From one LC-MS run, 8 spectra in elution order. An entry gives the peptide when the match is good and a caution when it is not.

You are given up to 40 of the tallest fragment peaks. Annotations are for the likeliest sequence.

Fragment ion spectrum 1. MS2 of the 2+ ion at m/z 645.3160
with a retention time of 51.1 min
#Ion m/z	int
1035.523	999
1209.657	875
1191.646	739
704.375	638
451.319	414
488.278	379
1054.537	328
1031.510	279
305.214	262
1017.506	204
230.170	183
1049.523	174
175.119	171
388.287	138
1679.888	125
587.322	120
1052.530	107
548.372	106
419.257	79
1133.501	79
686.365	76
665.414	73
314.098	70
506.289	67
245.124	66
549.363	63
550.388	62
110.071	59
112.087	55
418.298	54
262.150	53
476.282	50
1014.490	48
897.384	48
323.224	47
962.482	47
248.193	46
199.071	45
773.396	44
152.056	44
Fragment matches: 175.119 is y1+, 262.150 is y2+, 476.282 is y4+, 704.375 is y6+, 419.257 is b1+, 245.124 is y2-NH3+, 686.365 is y6-H2O+, 773.396 is y7-H3PO4+, 488.278 is b2-H3PO4+, 897.384 is b5-H2O+, 112.087 is imm R-NH3, 305.214 is cleaved tag
First choice: (tmtpro)-NS(ph)PMTISR 99%
Modifications: a TMTpro tag on the N-terminus and phosphorylation on S2
Monoisotopic mass: 1288.6171 Da
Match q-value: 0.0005
Protein match: Telomeric repeat-binding factor 2 (Terf2, O35144)

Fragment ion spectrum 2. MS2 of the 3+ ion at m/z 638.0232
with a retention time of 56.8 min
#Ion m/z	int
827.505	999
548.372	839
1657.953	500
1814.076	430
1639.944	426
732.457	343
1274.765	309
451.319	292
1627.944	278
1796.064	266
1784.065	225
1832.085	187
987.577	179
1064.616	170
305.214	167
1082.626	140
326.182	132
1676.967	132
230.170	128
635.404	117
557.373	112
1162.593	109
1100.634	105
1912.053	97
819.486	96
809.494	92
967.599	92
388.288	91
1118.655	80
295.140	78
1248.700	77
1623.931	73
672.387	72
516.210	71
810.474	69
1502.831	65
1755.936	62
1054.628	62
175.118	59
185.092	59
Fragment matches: 451.319 is y1+, 548.372 is y2+, 635.404 is y3+, 732.457 is y4+, 819.486 is y5+, 987.577 is y7+, 557.373 is b2-NH3+, 827.505 is b5-H3PO4+, 1082.626 is b8-H3PO4+, 1162.593 is b8-H2O+, 1912.053 is precursor+, 185.092 is int. PS, 305.214 is cleaved tag
First choice: (tmtpro)-RLPSS(ph)PASPSPK(tmtpro) 85% or (tmtpro)-RLPS(ph)SPASPSPK(tmtpro) 10%
Modifications: a TMTpro tag on the N-terminus, phosphorylation on S5 and a TMTpro tag on K12
Monoisotopic mass: 1911.0476 Da
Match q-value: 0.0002
Protein match: Band 4.1-like protein 1 (Epb41l1, Q9Z2H5)

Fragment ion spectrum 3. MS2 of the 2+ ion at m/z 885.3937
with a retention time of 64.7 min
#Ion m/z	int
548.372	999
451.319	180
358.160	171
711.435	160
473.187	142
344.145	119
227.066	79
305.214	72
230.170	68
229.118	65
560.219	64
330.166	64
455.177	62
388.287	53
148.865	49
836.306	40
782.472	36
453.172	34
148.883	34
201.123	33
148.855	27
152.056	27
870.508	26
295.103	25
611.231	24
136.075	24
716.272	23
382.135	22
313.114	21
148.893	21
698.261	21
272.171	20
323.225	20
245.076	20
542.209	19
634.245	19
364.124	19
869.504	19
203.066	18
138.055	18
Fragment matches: 451.319 is y1+, 548.372 is y2+, 711.435 is y3+, 782.472 is y4+, 869.504 is y5+, 245.076 is b2+, 358.160 is b3+, 473.187 is b4+, 560.219 is b5+, 227.066 is b2-H2O+, 455.177 is b4-H2O+, 542.209 is b5-H2O+, 716.272 is b7-H3PO4+, 330.166 is a3+, 201.123 is int. DL-CO, 203.066 is int. DS, 229.118 is int. DL, 344.145 is int. DLD, 136.075 is imm Y, 305.214 is cleaved tag
First choice: (ac)-SDLDSS(ph)SSSAYPK(tmtpro) 35% or (ac)-SDLDSSS(ph)SSAYPK(tmtpro) 35% or (ac)-SDLDSSSS(ph)SAYPK(tmtpro) 20%
Protein match: ATP-dependent 6-phosphofructokinase, platelet type (Pfkp, Q9WUA3)

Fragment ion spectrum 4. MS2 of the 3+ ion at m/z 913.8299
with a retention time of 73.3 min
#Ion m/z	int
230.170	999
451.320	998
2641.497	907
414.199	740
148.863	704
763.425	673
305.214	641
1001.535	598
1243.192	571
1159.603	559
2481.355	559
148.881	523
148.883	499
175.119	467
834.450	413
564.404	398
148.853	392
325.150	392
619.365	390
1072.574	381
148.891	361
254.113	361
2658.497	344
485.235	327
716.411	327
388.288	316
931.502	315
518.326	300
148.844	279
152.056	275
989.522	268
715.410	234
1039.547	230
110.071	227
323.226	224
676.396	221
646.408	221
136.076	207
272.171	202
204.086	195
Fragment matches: 451.320 is y1+, 564.404 is y2+, 518.326 is b3+, 676.396 is b5+, 763.425 is b6+, 989.522 is b8+, 931.502 is y12-H2O++, 1039.547 is b17-H3PO4++, 305.214 is cleaved tag
First choice: (tmtpro)-GGVTGSPEAS(ph)ISGSK(tmtpro)GDLK(tmtpro) 40% or (tmtpro)-GGVTGSPEASISGS(ph)K(tmtpro)GDLK(tmtpro) 30% or (tmtpro)-GGVTGSPEASIS(ph)GSK(tmtpro)GDLK(tmtpro) 15%
Protein match: AHNAK nucleoprotein (Ahnak, E9Q616)

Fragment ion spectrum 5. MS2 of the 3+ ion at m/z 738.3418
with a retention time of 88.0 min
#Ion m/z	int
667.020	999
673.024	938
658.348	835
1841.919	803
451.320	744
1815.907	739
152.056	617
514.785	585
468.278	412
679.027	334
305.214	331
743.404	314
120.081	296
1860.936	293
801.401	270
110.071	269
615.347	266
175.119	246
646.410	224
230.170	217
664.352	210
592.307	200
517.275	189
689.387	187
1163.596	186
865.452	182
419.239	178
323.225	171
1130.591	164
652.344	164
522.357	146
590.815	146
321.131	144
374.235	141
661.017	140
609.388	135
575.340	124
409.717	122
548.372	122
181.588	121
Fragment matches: 175.119 is y1+, 419.239 is y3+, 575.340 is y4+, 409.717 is y7++, 514.785 is y9++, 801.401 is y7-NH3+, 120.081 is imm F, 305.214 is cleaved tag
First choice: (tmtpro)-S(ph)WSTATS(ph)PLGGERPFR 45% or (tmtpro)-SWS(ph)TATS(ph)PLGGERPFR 15% or (tmtpro)-S(ph)WS(ph)TATSPLGGERPFR 10% or (tmtpro)-S(ph)WST(ph)ATSPLGGERPFR 5%

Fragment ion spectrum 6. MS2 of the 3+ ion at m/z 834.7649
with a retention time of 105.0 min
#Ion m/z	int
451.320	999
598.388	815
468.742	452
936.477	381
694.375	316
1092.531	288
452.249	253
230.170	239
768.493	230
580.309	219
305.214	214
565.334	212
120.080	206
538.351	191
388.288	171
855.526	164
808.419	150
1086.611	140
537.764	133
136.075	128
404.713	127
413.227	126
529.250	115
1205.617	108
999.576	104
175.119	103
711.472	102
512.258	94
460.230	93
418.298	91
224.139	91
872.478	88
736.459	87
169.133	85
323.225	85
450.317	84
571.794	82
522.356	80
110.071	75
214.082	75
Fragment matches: 451.320 is y1+, 598.388 is y2+, 711.472 is y3+, 768.493 is y4+, 855.526 is y5+, 999.576 is y7+, 1086.611 is y8+, 452.249 is b1+, 565.334 is b2+, 694.375 is b3+, 808.419 is b4+, 936.477 is b5+, 872.478 is b5-CH4SO+, 1092.531 is b7-H3PO4+, 1205.617 is b8-H3PO4+, 120.080 is imm F, 305.214 is cleaved tag
First choice: (tmtpro)-M(ox)LENQSS(ph)LLSGSSGIFK(tmtpro) 90% or (tmtpro)-M(ox)LENQS(ph)SLLSGSSGIFK(tmtpro) 5%
Modifications: a TMTpro tag on the N-terminus, oxidation on M1, phosphorylation on S7 and a TMTpro tag on K17
Monoisotopic mass: 2501.2734 Da
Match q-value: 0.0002
Protein match: Monocarboxylate transporter 10 (Slc16a10, Q3U9N9)

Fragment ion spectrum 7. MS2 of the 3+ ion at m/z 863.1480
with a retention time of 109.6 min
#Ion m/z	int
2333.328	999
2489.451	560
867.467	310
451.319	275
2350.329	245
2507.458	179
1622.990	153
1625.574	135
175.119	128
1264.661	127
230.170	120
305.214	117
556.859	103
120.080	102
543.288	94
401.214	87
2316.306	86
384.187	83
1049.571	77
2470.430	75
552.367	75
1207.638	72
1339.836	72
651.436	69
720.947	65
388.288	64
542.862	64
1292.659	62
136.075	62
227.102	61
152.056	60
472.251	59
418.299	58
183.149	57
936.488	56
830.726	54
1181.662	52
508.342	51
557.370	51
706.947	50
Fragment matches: 175.119 is y1+, 401.214 is y3+, 472.251 is y4+, 543.288 is y5+, 867.467 is y8+, 418.299 is b1+, 556.859 is b7++, 1339.836 is b10+, 720.947 is b11++, 384.187 is y3-NH3+, 936.488 is y9-H3PO4+, 1049.571 is y10-H3PO4+, 1207.638 is y12-H3PO4+, 1264.661 is y13-H3PO4+, 557.370 is b2-NH3+, 1622.990 is b13-H3PO4+, 305.214 is cleaved tag
First choice: (tmtpro)-LRPLLSQLGGTLS(ph)PNLAAPER 99%
Modifications: a TMTpro tag on the N-terminus and phosphorylation on S13
Monoisotopic mass: 2586.4219 Da
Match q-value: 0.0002
Protein match: Rho guanine nucleotide exchange factor 1 (Arhgef1, Q61210)

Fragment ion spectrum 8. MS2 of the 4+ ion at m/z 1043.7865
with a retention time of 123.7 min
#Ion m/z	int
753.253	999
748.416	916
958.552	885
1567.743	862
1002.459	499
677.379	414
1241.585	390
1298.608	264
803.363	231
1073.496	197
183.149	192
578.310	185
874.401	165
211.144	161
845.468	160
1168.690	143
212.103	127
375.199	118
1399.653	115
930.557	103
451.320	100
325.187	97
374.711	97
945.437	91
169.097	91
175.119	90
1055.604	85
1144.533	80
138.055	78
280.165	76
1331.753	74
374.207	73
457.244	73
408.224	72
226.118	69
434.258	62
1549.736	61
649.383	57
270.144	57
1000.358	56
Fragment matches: 175.119 is y1+, 375.199 is y3+, 803.363 is y7+, 874.401 is y8+, 945.437 is y9+, 1002.459 is y10+, 1073.496 is y11+, 1144.533 is y12+, 1241.585 is y13+, 1298.608 is y14+, 1399.653 is y15+, 1567.743 is y17+, 434.258 is b1+, 578.310 is b3+, 677.379 is b4+, 748.416 is b5+, 845.468 is b6+, 958.552 is b7+, 1055.604 is b8+, 1168.690 is b9+, 1331.753 is b10+, 1549.736 is y17-H2O+, 649.383 is a4+, 930.557 is a7+, 169.097 is int. AP, 183.149 is int. PL-CO, 211.144 is int. PL, 212.103 is int. PN, 226.118 is int. GPA, 270.144 is int. PAT, 325.187 is int. LPN, 374.207 is int. PLY
First choice: (tmtpro)-EGSVAPLPLYTS(ph)PSLPNITLGLPATGPAAGAAGQQDAER 70% or (tmtpro)-EGSVAPLPLYTSPS(ph)LPNITLGLPATGPAAGAAGQQDAER 15% or (tmtpro)-EGSVAPLPLYTSPSLPNIT(ph)LGLPATGPAAGAAGQQDAER 5% or (tmtpro)-EGSVAPLPLYT(ph)SPSLPNITLGLPATGPAAGAAGQQDAER 5%
Protein match: Histone deacetylase 4 (Hdac4, Q6NZM9)

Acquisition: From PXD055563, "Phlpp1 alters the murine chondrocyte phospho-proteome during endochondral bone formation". Organism(s): Mus musculus. The study asks whether the phosphatases Phlpp1 and Phlpp2 regulate endochondral ossification and how their loss changes chondrocyte signaling. Chondrocytes from wild type, Phlpp1-/-, Phlpp2-/- and Phlpp1/2 double knockout mice were profiled by TMTpro-multiplexed total and phospho-proteomics, alongside transcriptomics. Sample conditions: material: chondrocytes; extract: phosphopeptide enriched (Fe-NTA); fraction: 04. Digestion: trypsin. Tandem mass spectra were obtained on Orbitrap Fusion Lumos.